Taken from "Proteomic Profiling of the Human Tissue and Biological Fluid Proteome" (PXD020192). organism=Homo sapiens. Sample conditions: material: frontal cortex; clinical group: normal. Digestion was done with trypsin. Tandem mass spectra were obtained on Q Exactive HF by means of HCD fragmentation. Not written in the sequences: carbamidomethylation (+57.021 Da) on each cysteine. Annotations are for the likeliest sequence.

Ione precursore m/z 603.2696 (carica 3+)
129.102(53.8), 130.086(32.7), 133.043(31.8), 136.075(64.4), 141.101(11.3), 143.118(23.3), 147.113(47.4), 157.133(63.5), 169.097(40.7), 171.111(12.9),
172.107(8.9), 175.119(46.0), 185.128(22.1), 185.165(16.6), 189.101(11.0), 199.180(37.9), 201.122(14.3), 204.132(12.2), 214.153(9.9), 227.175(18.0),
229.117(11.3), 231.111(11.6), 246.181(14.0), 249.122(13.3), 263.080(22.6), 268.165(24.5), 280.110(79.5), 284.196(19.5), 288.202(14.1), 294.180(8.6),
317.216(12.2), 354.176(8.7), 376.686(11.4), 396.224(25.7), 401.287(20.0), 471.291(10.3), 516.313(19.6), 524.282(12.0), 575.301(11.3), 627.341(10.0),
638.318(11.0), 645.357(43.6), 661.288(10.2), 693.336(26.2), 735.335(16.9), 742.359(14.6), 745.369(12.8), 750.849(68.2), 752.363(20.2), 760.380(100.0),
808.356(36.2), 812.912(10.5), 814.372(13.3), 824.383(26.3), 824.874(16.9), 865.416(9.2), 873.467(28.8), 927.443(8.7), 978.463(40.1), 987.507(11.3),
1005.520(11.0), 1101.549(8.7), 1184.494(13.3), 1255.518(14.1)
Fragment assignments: 129.102 (y1-18) | 130.086 (y1-17) | 133.043 (a1) | 147.113 (y1) | 246.181 (y2) | 280.110 (a2) | 317.216 (y3) | 575.301 (y5) | 693.336 (y12(2+)) | 750.849 (y13(2+)) | 824.383 (y14(2+))
Proposed peptides:
1. CFDADRFSSFEEAVK	very high
Modifications: only the fixed ones
Mass error: -0.7 ppm
Backbone bonds with an ion: 7 of 14
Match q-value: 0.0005
Protein: Receptor-type tyrosine-protein phosphatase zeta (PTPRZ1, P23471)
Position in protein: 157-171
Taxon: Homo sapiens
Observed mass: 1806.787 Da
Order taken from the database: A4-F10